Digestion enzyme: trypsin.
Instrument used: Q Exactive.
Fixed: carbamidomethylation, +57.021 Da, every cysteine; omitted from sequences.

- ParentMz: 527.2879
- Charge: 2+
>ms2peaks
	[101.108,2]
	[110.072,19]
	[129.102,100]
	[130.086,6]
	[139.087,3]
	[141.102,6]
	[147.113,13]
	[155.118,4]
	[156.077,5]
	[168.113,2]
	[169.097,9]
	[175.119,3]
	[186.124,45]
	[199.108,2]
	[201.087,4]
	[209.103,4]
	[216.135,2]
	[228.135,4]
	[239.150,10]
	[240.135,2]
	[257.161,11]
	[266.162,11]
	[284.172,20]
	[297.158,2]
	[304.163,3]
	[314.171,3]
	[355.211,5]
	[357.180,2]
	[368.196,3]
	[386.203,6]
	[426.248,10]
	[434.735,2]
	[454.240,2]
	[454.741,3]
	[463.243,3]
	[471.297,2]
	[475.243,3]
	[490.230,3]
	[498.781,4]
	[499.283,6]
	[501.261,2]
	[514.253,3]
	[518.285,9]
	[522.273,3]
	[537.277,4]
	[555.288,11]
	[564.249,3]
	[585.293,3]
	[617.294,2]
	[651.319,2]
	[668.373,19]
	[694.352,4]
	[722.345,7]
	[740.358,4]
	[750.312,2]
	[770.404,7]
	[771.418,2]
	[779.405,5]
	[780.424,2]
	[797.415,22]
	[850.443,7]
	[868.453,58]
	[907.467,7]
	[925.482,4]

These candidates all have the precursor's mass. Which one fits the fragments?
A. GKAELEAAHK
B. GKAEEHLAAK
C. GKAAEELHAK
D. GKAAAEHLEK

A
The matched b and y ions number 17 for A, 11 for B, 10 for C and 9 for D.

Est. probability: 99%
Peak identities:
* 101.108 = imm(K)
* 110.072 = imm(H)
* 129.102 = y1-H2O
* 130.086 = y1-NH3
* 147.113 = y1
* 168.113 = b2-H2O
* 169.097 = b2-NH3
* 186.124 = b2
* 201.087 = internal-AE
* 209.103 = internal-AH
* 239.150 = b3-H2O
* 240.135 = b3-NH3
* 257.161 = b3
* 266.162 = y2-H2O
* 284.172 = y2
* 314.171 = internal-AEL
* 355.211 = y3
* 368.196 = b4-H2O
* 386.203 = b4
* 426.248 = y4
* 434.735 = y8++
* 454.240 = b9++
* 454.741 = b9++ isotope
* 498.781 = y9++
* 499.283 = b5
* 518.285 = p-H2O++
* 537.277 = y5-H2O
* 555.288 = y5
* 668.373 = y6
* 770.404 = b8
* 779.405 = y7-H2O
* 797.415 = y7
* 850.443 = y8-H2O
* 868.453 = y8
* 907.467 = b9